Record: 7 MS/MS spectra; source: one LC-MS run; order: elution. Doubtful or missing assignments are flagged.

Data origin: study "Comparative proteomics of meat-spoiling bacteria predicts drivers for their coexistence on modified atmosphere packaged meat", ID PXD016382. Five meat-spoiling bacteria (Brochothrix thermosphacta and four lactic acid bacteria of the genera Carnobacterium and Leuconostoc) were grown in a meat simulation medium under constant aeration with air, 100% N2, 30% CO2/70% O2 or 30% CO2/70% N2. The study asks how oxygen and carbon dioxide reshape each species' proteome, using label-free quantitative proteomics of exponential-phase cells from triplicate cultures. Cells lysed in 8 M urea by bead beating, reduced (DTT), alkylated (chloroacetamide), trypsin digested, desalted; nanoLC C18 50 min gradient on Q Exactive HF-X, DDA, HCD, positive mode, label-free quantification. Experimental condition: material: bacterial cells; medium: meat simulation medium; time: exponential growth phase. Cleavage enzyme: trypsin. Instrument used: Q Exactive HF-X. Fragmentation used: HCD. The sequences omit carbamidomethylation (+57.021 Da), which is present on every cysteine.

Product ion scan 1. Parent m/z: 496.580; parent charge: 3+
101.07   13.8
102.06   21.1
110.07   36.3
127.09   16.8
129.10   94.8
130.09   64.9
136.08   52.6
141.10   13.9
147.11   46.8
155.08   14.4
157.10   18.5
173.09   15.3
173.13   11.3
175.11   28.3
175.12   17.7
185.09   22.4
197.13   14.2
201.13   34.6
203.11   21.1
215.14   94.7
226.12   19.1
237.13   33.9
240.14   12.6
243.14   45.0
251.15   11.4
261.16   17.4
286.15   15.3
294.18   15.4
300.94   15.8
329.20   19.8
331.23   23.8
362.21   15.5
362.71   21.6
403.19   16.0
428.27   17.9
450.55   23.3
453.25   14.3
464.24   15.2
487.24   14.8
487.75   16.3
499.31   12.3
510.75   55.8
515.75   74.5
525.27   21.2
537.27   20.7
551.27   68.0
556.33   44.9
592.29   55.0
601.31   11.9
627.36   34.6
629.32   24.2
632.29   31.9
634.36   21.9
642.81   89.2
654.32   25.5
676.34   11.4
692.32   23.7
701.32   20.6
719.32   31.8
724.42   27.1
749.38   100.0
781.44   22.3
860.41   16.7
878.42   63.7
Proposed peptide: RAMTGDSLEYTNK as its M+2 isotope (prob. 0.99)
Interpreted peaks:
101.07   13.8 ?
102.06   21.1 E immonium
110.07   36.3 ?
127.09   16.8 ?
129.10   94.8 y1-H2O
130.09   64.9 y1-NH3
136.08   52.6 Y immonium
141.10   13.9 ?
147.11   46.8 y1
155.08   14.4 ?
157.10   18.5 ?
173.09   15.3 y3-NH3^2
173.13   11.3 ?
175.11   28.3 ?
175.12   17.7 ?
185.09   22.4 ?
197.13   14.2 ?
201.13   34.6 ?
203.11   21.1 ?
215.14   94.7 ?
226.12   19.1 ?
237.13   33.9 ?
240.14   12.6 ?
243.14   45.0 ?
251.15   11.4 ?
261.16   17.4 y2
286.15   15.3 ?
294.18   15.4 ?
300.94   15.8 ?
329.20   19.8 ?
331.23   23.8 ?
362.21   15.5 y3
362.71   21.6 ?
403.19   16.0 ?
428.27   17.9 ?
450.55   23.3 ?
453.25   14.3 ?
464.24   15.2 ?
487.24   14.8 ?
487.75   16.3 ?
499.31   12.3 ?
510.75   55.8 ?
515.75   74.5 ?
525.27   21.2 y4
537.27   20.7 ?
551.27   68.0 ?
556.33   44.9 ?
592.29   55.0 ?
601.31   11.9 ?
627.36   34.6 ?
629.32   24.2 ?
632.29   31.9 b6
634.36   21.9 ?
642.81   89.2 ?
654.32   25.5 y5
676.34   11.4 ?
692.32   23.7 ?
701.32   20.6 b7-H2O
719.32   31.8 b7
724.42   27.1 ?
749.38   100.0 ?
781.44   22.3 ?
860.41   16.7 ?
878.42   63.7 ?

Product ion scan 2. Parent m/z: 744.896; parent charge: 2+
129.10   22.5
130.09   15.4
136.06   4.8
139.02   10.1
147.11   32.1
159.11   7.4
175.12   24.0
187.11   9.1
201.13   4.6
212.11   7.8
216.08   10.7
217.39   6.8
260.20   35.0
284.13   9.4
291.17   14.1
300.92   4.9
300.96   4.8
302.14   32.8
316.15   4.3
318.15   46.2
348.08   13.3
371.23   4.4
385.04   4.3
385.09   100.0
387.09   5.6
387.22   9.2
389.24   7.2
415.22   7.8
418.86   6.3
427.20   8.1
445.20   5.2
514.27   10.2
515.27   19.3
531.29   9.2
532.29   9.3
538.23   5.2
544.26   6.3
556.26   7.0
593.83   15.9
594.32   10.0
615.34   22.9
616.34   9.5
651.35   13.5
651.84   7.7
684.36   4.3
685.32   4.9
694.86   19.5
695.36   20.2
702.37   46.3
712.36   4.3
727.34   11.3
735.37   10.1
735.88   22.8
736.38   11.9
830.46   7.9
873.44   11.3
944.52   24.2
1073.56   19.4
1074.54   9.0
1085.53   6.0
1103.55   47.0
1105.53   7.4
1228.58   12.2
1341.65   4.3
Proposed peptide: VSDLENKSPEEIK as its M+1 isotope (prob. 0.99)
Interpreted peaks:
129.10   22.5 y1-H2O
130.09   15.4 y1-NH3
136.06   4.8 ?
139.02   10.1 ?
147.11   32.1 y1
159.11   7.4 a2
175.12   24.0 ?
187.11   9.1 b2
201.13   4.6 ?
212.11   7.8 ?
216.08   10.7 ?
217.39   6.8 ?
260.20   35.0 y2
284.13   9.4 b3-H2O
291.17   14.1 ?
300.92   4.9 ?
300.96   4.8 ?
302.14   32.8 b3
316.15   4.3 ?
318.15   46.2 ?
348.08   13.3 ?
371.23   4.4 y3-H2O
385.04   4.3 ?
385.09   100.0 ?
387.09   5.6 ?
387.22   9.2 ?
389.24   7.2 y3
415.22   7.8 b4
418.86   6.3 ?
427.20   8.1 ?
445.20   5.2 SDLE internal
514.27   10.2 ?
515.27   19.3 ?
531.29   9.2 ?
532.29   9.3 ?
538.23   5.2 ?
544.26   6.3 b5
556.26   7.0 ?
593.83   15.9 y10^2
594.32   10.0 ?
615.34   22.9 y5
616.34   9.5 ?
651.35   13.5 y11^2
651.84   7.7 ?
684.36   4.3 y6-H2O
685.32   4.9 ?
694.86   19.5 y12^2
695.36   20.2 y12^2 iso1
702.37   46.3 y6
712.36   4.3 ?
727.34   11.3 ?
735.37   10.1 precursor-H2O^2
735.88   22.8 precursor-NH3^2
736.38   11.9 ?
830.46   7.9 y7
873.44   11.3 b8
944.52   24.2 y8
1073.56   19.4 y9
1074.54   9.0 ?
1085.53   6.0 ?
1103.55   47.0 ?
1105.53   7.4 ?
1228.58   12.2 b11
1341.65   4.3 b12

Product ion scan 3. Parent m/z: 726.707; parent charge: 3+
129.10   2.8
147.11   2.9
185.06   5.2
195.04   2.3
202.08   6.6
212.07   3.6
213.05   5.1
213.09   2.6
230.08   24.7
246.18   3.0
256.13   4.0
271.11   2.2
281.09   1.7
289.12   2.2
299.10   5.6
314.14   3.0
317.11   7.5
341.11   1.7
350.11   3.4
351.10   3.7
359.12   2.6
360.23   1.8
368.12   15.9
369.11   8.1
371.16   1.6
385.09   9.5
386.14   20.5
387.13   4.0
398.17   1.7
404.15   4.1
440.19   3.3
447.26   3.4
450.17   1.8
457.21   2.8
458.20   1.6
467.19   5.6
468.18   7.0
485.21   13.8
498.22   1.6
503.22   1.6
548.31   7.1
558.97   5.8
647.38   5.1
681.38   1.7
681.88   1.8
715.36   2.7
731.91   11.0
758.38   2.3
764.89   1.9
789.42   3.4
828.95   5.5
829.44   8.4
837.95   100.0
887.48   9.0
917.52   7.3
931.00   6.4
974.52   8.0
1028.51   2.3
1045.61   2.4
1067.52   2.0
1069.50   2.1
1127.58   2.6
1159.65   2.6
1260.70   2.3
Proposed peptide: DNSSVPDTTTNKGNVVTSNVK as its M+1 isotope (prob. 0.99)
Interpreted peaks:
129.10   2.8 y1-H2O
147.11   2.9 y1
185.06   5.2 ?
195.04   2.3 ?
202.08   6.6 a2
212.07   3.6 b2-H2O
213.05   5.1 b2-NH3
213.09   2.6 PD internal
230.08   24.7 b2
246.18   3.0 y2
256.13   4.0 ?
271.11   2.2 ?
281.09   1.7 ?
289.12   2.2 a3
299.10   5.6 b3-H2O
314.14   3.0 PDT internal
317.11   7.5 b3
341.11   1.7 ?
350.11   3.4 ?
351.10   3.7 ?
359.12   2.6 ?
360.23   1.8 y3
368.12   15.9 ?
369.11   8.1 ?
371.16   1.6 ?
385.09   9.5 ?
386.14   20.5 b4-H2O
387.13   4.0 ?
398.17   1.7 ?
404.15   4.1 b4
440.19   3.3 ?
447.26   3.4 y4
450.17   1.8 ?
457.21   2.8 ?
458.20   1.6 ?
467.19   5.6 ?
468.18   7.0 ?
485.21   13.8 b5-H2O
498.22   1.6 ?
503.22   1.6 b5
548.31   7.1 y5
558.97   5.8 ?
647.38   5.1 y6
681.38   1.7 y13^2
681.88   1.8 y13^2 iso1
715.36   2.7 ?
731.91   11.0 y14^2
758.38   2.3 ?
764.89   1.9 ?
789.42   3.4 y15^2
828.95   5.5 y16-H2O^2
829.44   8.4 y16-NH3^2
837.95   100.0 y16^2
887.48   9.0 y17^2
917.52   7.3 y9
931.00   6.4 y18^2
974.52   8.0 y19^2
1028.51   2.3 ?
1045.61   2.4 y10
1067.52   2.0 ?
1069.50   2.1 ?
1127.58   2.6 ?
1159.65   2.6 ?
1260.70   2.3 y12

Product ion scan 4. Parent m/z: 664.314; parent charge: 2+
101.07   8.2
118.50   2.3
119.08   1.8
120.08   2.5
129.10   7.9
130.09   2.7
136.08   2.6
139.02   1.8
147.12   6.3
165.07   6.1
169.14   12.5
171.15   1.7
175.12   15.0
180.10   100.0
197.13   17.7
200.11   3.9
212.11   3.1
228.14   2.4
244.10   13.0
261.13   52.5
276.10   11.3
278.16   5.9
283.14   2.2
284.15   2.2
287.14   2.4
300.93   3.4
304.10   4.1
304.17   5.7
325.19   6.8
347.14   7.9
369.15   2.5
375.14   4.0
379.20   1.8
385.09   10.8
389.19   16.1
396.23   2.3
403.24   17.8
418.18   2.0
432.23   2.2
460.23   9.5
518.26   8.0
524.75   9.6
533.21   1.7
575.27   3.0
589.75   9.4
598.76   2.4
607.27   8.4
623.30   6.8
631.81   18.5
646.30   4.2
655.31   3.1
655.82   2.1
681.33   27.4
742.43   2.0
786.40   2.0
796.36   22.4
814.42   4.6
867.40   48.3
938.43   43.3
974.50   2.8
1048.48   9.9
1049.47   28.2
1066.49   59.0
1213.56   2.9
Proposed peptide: LM[+15.9949]QAADYDVER as its M+1 isotope (prob. 0.99)
Interpreted peaks:
101.07   8.2 Q immonium
118.50   2.3 ?
119.08   1.8 ?
120.08   2.5 ?
129.10   7.9 ?
130.09   2.7 ?
136.08   2.6 Y immonium
139.02   1.8 ?
147.12   6.3 ?
165.07   6.1 ?
169.14   12.5 ?
171.15   1.7 ?
175.12   15.0 y1
180.10   100.0 ?
197.13   17.7 b2-CH4SO
200.11   3.9 QA internal
212.11   3.1 ?
228.14   2.4 ?
244.10   13.0 ?
261.13   52.5 b2
276.10   11.3 M[+15.9949]Q internal
278.16   5.9 ?
283.14   2.2 ?
284.15   2.2 ?
287.14   2.4 y2-NH3
300.93   3.4 ?
304.10   4.1 ?
304.17   5.7 y2
325.19   6.8 b3-CH4SO
347.14   7.9 M[+15.9949]QA internal
369.15   2.5 ?
375.14   4.0 ?
379.20   1.8 ?
385.09   10.8 ?
389.19   16.1 b3
396.23   2.3 b4-CH4SO
403.24   17.8 y3
418.18   2.0 M[+15.9949]QAA internal
432.23   2.2 a4
460.23   9.5 b4
518.26   8.0 y4
524.75   9.6 y9-H2O^2
533.21   1.7 ?
575.27   3.0 y10-CH4SO^2
589.75   9.4 ?
598.76   2.4 y10-NH3^2
607.27   8.4 y10^2
623.30   6.8 ?
631.81   18.5 precursor-CH4SO^2
646.30   4.2 ?
655.31   3.1 ?
655.82   2.1 ?
681.33   27.4 y5
742.43   2.0 ?
786.40   2.0 ?
796.36   22.4 y6
814.42   4.6 ?
867.40   48.3 y7
938.43   43.3 y8
974.50   2.8 ?
1048.48   9.9 y9-H2O
1049.47   28.2 y9-NH3
1066.49   59.0 y9
1213.56   2.9 ?

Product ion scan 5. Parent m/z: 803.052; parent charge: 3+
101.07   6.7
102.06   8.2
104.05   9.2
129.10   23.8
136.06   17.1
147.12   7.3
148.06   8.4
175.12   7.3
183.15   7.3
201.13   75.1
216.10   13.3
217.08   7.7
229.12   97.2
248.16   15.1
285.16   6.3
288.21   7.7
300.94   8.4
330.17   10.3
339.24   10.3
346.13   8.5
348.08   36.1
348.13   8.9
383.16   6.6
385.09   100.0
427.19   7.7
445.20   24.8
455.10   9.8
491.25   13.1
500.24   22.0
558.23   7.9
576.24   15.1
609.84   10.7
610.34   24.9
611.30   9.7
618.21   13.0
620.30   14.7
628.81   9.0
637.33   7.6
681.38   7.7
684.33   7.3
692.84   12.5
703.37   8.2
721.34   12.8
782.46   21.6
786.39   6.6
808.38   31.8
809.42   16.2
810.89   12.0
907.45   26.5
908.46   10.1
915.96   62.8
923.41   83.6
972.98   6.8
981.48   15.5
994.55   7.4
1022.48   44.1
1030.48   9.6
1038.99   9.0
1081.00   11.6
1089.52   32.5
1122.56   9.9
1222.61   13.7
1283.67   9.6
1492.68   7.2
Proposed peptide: VETDMPIKNNNQVDSTENETK as its M+1 isotope (prob. 0.99)
Interpreted peaks:
101.07   6.7 Q immonium
102.06   8.2 E immonium
104.05   9.2 M immonium
129.10   23.8 y1-H2O
136.06   17.1 ?
147.12   7.3 y1
148.06   8.4 ?
175.12   7.3 ?
183.15   7.3 ?
201.13   75.1 a2
216.10   13.3 ?
217.08   7.7 TD internal
229.12   97.2 b2
248.16   15.1 y2
285.16   6.3 ?
288.21   7.7 ?
300.94   8.4 ?
330.17   10.3 b3
339.24   10.3 PIK internal
346.13   8.5 ETD internal
348.08   36.1 ?
348.13   8.9 TDM internal
383.16   6.6 ?
385.09   100.0 ?
427.19   7.7 b4-H2O
445.20   24.8 b4
455.10   9.8 ?
491.25   13.1 y4
500.24   22.0 ?
558.23   7.9 b5-H2O
576.24   15.1 b5
609.84   10.7 ?
610.34   24.9 ?
611.30   9.7 ?
618.21   13.0 ?
620.30   14.7 y5
628.81   9.0 b11^2
637.33   7.6 ?
681.38   7.7 PIKNNN internal
684.33   7.3 b12-NH3^2
692.84   12.5 b12^2
703.37   8.2 ?
721.34   12.8 y6
782.46   21.6 ?
786.39   6.6 b7
808.38   31.8 y7
809.42   16.2 ?
810.89   12.0 y14^2
907.45   26.5 y16-NH3^2
908.46   10.1 ?
915.96   62.8 y16^2
923.41   83.6 y8
972.98   6.8 ?
981.48   15.5 y17^2
994.55   7.4 ?
1022.48   44.1 y9
1030.48   9.6 y18-NH3^2
1038.99   9.0 y18^2
1081.00   11.6 y19-NH3^2
1089.52   32.5 y19^2
1122.56   9.9 ?
1222.61   13.7 ?
1283.67   9.6 ?
1492.68   7.2 y13

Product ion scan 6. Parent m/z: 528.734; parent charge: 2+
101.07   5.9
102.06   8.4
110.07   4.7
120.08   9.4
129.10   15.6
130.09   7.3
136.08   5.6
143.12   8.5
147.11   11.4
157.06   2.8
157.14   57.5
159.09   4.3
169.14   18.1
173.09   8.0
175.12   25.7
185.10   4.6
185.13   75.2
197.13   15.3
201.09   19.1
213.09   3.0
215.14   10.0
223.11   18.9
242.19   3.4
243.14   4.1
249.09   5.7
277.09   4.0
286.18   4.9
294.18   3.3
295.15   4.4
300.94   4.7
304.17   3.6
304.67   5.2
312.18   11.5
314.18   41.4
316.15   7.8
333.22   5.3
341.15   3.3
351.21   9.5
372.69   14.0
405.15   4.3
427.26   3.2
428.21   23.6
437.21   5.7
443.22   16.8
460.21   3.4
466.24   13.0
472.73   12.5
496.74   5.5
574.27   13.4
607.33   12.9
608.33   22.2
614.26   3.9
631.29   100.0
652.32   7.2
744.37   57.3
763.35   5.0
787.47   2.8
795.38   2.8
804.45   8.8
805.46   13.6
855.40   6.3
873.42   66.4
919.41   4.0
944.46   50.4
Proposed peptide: M[+15.9949]EQWN[+0.9840]GFK (prob. 0.90)
Interpreted peaks:
101.07   5.9 Q immonium
102.06   8.4 E immonium
110.07   4.7 ?
120.08   9.4 F immonium
129.10   15.6 y1-H2O
130.09   7.3 y1-NH3
136.08   5.6 ?
143.12   8.5 ?
147.11   11.4 y1
157.06   2.8 ?
157.14   57.5 ?
159.09   4.3 W immonium
169.14   18.1 ?
173.09   8.0 ?
175.12   25.7 ?
185.10   4.6 ?
185.13   75.2 ?
197.13   15.3 ?
201.09   19.1 ?
213.09   3.0 b2-CH4SO
215.14   10.0 ?
223.11   18.9 ?
242.19   3.4 ?
243.14   4.1 ?
249.09   5.7 a2
277.09   4.0 b2
286.18   4.9 ?
294.18   3.3 y2
295.15   4.4 ?
300.94   4.7 ?
304.17   3.6 ?
304.67   5.2 ?
312.18   11.5 ?
314.18   41.4 ?
316.15   7.8 ?
333.22   5.3 ?
341.15   3.3 b3-CH4SO
351.21   9.5 y3
372.69   14.0 ?
405.15   4.3 b3
427.26   3.2 ?
428.21   23.6 ?
437.21   5.7 ?
443.22   16.8 ?
460.21   3.4 ?
466.24   13.0 y4
472.73   12.5 ?
496.74   5.5 precursor-CH4SO^2
574.27   13.4 ?
607.33   12.9 ?
608.33   22.2 ?
614.26   3.9 ?
631.29   100.0 ?
652.32   7.2 y5
744.37   57.3 ?
763.35   5.0 y6-NH3
787.47   2.8 ?
795.38   2.8 ?
804.45   8.8 ?
805.46   13.6 ?
855.40   6.3 ?
873.42   66.4 ?
919.41   4.0 ?
944.46   50.4 ?

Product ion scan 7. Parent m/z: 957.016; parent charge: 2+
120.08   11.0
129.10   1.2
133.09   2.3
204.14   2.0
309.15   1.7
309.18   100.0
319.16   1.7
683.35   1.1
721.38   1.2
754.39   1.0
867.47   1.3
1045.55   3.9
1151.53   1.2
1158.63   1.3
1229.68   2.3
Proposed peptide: KYDYIAIGGGSGGIASINR as its M+1 isotope (prob. 0.60)
Interpreted peaks:
120.08   11.0 ?
129.10   1.2 ?
133.09   2.3 ?
204.14   2.0 ?
309.15   1.7 ?
309.18   100.0 ?
319.16   1.7 ?
683.35   1.1 b5
721.38   1.2 ?
754.39   1.0 b6
867.47   1.3 b7
1045.55   3.9 y12
1151.53   1.2 ?
1158.63   1.3 y13
1229.68   2.3 y14